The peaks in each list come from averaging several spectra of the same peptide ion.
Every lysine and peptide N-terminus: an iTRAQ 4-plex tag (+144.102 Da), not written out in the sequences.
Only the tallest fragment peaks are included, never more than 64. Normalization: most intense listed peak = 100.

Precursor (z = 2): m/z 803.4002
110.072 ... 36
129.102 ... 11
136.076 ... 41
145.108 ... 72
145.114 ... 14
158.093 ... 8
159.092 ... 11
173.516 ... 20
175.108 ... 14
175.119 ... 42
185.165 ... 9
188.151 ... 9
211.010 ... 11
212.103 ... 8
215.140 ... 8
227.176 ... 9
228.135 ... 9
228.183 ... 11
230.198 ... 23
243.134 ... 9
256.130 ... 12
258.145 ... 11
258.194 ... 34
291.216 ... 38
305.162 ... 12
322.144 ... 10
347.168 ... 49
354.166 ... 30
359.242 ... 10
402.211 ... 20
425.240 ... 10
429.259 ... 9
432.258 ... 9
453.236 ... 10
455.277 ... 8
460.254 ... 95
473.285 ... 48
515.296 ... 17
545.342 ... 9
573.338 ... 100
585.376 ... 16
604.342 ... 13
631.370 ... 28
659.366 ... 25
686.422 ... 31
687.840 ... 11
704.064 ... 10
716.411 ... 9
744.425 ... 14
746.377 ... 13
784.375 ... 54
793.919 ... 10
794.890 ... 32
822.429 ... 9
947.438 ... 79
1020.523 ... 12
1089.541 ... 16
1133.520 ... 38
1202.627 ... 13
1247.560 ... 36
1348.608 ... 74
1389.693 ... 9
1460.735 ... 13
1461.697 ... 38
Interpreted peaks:
* 175.119 = y1 +R
* 784.375 = y6
* 947.438 = y7 +Y
* 1133.520 = y8 +W
* 1247.560 = y9 +N
* 1348.608 = y10 +T
* 258.194 = b1 +I
* 359.242 = b2 +T
* 473.285 = b3 +N
* 659.366 = b4 +W
* 822.429 = b5 +Y
* 158.093 = y1-NH3
* 305.162 = y2-NH3
* 455.277 = b3-H2O
* 230.198 = a1
* 631.370 = a4
* 794.890 = prec-NH3 2+
* 136.076 = imm Y
* 159.092 = imm W
* 145.108 = tag ion
Ranking:
- ITNWYGNYQFR - 99%
Molecular formula: C73[13C]3H104N19[15N]O19 | Theoretical neutral mass: 1604.7858 Da

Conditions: Organism(s): Plasmodium falciparum. Fragmentation used: HCD.